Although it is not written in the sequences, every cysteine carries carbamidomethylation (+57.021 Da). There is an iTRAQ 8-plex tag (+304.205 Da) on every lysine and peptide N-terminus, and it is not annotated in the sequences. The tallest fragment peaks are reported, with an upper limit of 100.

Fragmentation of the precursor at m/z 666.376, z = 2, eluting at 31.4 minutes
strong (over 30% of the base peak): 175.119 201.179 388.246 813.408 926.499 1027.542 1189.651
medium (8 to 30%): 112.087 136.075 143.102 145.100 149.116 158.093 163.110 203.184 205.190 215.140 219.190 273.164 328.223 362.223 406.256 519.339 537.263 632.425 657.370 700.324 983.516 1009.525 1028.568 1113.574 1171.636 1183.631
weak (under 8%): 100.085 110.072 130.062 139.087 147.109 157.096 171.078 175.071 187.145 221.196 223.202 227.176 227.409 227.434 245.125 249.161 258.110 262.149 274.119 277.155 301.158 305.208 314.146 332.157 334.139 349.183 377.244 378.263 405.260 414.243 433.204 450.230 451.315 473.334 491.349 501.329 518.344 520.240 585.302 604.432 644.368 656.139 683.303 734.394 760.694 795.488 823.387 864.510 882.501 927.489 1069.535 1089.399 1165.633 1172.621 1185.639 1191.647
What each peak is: 175.119 -> y1 | 262.149 -> y2 | 349.183 -> y3 | 450.230 -> y4 | 537.263 -> y5 | 700.324 -> y6 | 813.408 -> y7 | 926.499 -> y8 | 406.256 -> b1 | 519.339 -> b2 | 632.425 -> b3 | 795.488 -> b4 | 158.093 -> y1-NH3 | 245.125 -> y2-NH3 | 332.157 -> y3-NH3 | 433.204 -> y4-NH3 | 520.240 -> y5-NH3 | 683.303 -> y6-NH3 | 501.329 -> b2-H2O | 864.510 -> b5-H2O | 378.263 -> a1 | 491.349 -> a2 | 604.432 -> a3 | 657.370 -> parent-H2O++ | 112.087 -> Imm-R-NH3 | 136.075 -> Imm-Y
Likeliest peptide: TIIYSTSSR
Assignment confidence: confident, 99%
Close rivals: -
Modifications: only the fixed ones
Calculated monoisotopic mass: 1330.7399 Da
Share of listed intensity explained: 37%
Bond coverage: 8 of 8
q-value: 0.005
Protein match: Ig-like domain-containing protein (A0A452G6C7)
Position in protein: 67-75
Stretches of unproven order: none

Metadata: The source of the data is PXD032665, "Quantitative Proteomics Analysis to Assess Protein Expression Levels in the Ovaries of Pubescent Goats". This sample is of Capra hircus origin. Conditions of this sample: strain: Anhui white goat; material: ovary; itraq mix: prepubertal and pubertal ovaries. The proteins underwent trypsin digestion. Run on Q Exactive HF.